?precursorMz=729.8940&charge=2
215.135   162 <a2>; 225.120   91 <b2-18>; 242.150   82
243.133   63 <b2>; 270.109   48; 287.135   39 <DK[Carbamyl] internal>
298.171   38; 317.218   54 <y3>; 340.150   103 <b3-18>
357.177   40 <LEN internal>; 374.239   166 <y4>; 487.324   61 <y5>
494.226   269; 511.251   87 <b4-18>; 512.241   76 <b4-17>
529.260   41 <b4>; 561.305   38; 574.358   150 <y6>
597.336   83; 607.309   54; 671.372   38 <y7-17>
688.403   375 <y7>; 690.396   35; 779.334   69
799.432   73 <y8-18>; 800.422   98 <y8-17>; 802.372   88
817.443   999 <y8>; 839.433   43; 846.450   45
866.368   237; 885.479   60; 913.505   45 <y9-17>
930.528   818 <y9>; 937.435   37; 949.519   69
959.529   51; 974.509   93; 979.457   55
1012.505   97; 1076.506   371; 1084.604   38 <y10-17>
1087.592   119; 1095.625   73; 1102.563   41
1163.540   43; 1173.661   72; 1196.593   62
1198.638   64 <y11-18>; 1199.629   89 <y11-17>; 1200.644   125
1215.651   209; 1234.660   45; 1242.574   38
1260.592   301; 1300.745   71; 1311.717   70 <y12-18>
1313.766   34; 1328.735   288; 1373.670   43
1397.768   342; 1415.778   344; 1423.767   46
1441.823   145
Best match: ELDK[Carbamyl]LENSLGGIK (fairly confident, 90%)
Modified residues: carbamylation on K4
Calculated monoisotopic mass: 1457.7726 Da
Precursor error: +0.6 ppm
Backbone bonds with an ion: 8 of 12
Organism: Enterobacter cloacae

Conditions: Species of origin: Enterobacter cloacae. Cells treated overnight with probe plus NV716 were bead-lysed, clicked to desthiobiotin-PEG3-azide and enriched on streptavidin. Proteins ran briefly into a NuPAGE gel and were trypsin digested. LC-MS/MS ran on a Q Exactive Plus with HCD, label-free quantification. Experimental condition: strain: ATCC 23355; material: cell lysate; extract: streptavidin enrichment of click-labelled proteins. Digestion of the proteins employed trypsin. The instrument was Q Exactive Plus. Note that fragments of known charge are reported as if singly charged.